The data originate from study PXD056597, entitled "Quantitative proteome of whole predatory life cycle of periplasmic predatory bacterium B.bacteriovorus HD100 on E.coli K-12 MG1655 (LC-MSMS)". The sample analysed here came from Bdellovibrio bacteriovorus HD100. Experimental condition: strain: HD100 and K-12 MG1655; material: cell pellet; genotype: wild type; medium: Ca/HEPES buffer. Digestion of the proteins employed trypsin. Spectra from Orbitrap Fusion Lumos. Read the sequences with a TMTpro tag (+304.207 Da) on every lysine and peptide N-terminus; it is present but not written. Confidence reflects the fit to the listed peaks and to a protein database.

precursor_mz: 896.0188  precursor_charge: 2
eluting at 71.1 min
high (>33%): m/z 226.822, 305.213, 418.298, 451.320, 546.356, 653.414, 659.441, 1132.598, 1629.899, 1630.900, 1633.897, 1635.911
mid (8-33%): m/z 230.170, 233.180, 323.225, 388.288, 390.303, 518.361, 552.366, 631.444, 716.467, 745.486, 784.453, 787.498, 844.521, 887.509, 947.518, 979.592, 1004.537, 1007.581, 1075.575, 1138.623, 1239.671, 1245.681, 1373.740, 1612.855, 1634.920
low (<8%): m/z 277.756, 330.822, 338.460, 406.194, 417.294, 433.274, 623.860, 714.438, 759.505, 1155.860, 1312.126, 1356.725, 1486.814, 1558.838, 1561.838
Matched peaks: y1 +K at 451.32, y2 +T at 552.37, y3 +T at 653.41, y4 +M at 784.45, y5 +Y at 947.52, y6 +G at 1004.54, y7 +A at 1075.58, y8 +G at 1132.60, y9 +I at 1245.68, y10 +Q at 1373.74, b1 +L at 418.30, b2 +Q at 546.36, b3 +I at 659.44, b4 +G at 716.47, b5 +A at 787.50, b6 +G at 844.52, b7 +Y at 1007.58, b8 +M at 1138.62, b9 +T at 1239.67, y10-NH3 at 1356.73, a1 at 390.30, a2 at 518.36, a3 at 631.44, a5 at 759.51, a7 at 979.59, precursor-NH3^2 at 887.51, cleaved tag at 305.21
Call: LQIGAGYMTTK 0.99
Modifications: only the fixed ones | Chemical formula: C68[13C]14H137N15[15N]4O22S | Mass error: -1.5 ppm | Intensity explained: 61% | Backbone bonds with an ion: 10 of 10 | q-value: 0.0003 | Precursor neutral mass: 1790.023 Da | Residues whose order the peaks leave open: none